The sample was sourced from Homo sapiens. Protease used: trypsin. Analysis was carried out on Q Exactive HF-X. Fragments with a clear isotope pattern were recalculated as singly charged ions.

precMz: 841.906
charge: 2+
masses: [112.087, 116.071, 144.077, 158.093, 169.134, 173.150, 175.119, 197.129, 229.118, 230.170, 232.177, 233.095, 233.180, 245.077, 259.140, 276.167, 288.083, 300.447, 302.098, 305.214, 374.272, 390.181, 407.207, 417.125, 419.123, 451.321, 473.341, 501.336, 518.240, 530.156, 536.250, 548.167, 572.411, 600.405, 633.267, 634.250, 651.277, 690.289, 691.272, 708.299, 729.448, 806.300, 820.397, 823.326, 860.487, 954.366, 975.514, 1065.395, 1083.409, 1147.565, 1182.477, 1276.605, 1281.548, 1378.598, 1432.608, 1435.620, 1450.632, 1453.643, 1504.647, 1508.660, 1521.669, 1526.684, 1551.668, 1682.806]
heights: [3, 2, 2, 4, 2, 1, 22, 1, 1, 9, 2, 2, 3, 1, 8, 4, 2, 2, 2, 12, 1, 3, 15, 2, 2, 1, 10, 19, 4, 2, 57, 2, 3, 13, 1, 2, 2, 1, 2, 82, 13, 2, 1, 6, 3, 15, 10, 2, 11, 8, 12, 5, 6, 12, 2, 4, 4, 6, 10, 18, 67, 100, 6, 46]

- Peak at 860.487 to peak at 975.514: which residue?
  It works out to 115.027, which fits aspartate (D) (residue mass 115.027).

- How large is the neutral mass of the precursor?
  Multiplying (m/z − 1.00728) by 2 gives a neutral mass of 1681.797 Da.

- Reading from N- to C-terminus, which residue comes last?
  Arginine, written R.

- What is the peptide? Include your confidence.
    (tmtpro)-PVVEMDGDEMTR 0.99

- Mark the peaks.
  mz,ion
175.12,y1
276.17,y2
407.21,y3
536.25,y4
651.28,y5
708.30,y6
823.33,y7
954.37,y8
1083.41,y9
1182.48,y10
1281.55,y11
501.34,b2
600.41,b3
729.45,b4
860.49,b5
975.51,b6
1147.57,b8
1276.61,b9
158.09,y1-NH3
259.14,y2-NH3
390.18,y3-NH3
518.24,y4-H2O
633.27,y5-H2O
634.25,y5-NH3
690.29,y6-H2O
691.27,y6-NH3
806.30,y7-NH3
1065.40,y9-H2O
374.27,a1
473.34,a2
572.41,a3
1682.81,prec
229.12,int(VE)
233.10,int(MT)
245.08,int(DE)
288.08,int(DGD)
302.10,int(GDE)
417.13,int(DGDE)
419.12,int(MDGD)
112.09,imm R-NH3
305.21,whole tag